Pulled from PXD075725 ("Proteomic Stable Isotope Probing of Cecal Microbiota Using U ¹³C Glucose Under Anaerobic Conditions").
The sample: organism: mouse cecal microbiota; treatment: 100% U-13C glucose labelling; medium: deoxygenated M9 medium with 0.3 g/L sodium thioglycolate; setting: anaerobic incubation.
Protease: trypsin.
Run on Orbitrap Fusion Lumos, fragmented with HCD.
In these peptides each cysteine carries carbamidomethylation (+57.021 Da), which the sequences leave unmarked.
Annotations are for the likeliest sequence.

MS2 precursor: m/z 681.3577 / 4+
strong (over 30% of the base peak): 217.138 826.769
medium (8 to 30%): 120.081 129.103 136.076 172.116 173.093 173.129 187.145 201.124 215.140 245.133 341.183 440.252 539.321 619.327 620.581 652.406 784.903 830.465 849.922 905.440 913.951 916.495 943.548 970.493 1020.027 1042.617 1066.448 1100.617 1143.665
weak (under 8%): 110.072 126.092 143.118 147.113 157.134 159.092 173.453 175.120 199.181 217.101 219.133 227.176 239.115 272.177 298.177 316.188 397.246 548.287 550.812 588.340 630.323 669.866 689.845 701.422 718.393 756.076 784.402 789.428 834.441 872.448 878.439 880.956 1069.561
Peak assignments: 110.072 [imm. H] | 175.120 [y1] | 187.145 [internal TL-CO] | 215.140 [internal TL] | 217.138 [a2] | 239.115 [internal TH] | 245.133 [b2] | 341.183 [internal PDK] | 440.252 [b8-NH3++] | 539.321 [internal PDKVV] | 548.287 [y4] | 550.812 [y10++] | 619.327 [y5] | 652.406 [internal PDKVVI] | 669.866 [y12++] | 718.393 [y6] | 756.076 [y20+++] | 784.402 [y14++] | 784.903 [y14++ M+1] | 789.428 [y7] | 826.769 [y22+++] | 849.922 [y15++] | 905.440 [y16-NH3++] | 913.951 [y16++] | 970.493 [y17++] | 1020.027 [y18++] | 1069.561 [y19++] | 1100.617 [y10]
Best candidate: MLPDKVVIQMNDTHPTLAVAELMR (prob. 99%)
Elemental formula: C118H200N32O35S3
Calculated mass: 2721.4016 Da
Precursor mass error: +0.0 ppm
Intensity explained: 58%
Cleavages seen: 15 of 23
Measured neutral mass: 2721.402 Da
Residues the ladder does not order: M1-L2, P3-D4, N11-D12, T13-H14, P15-L17, E21-M23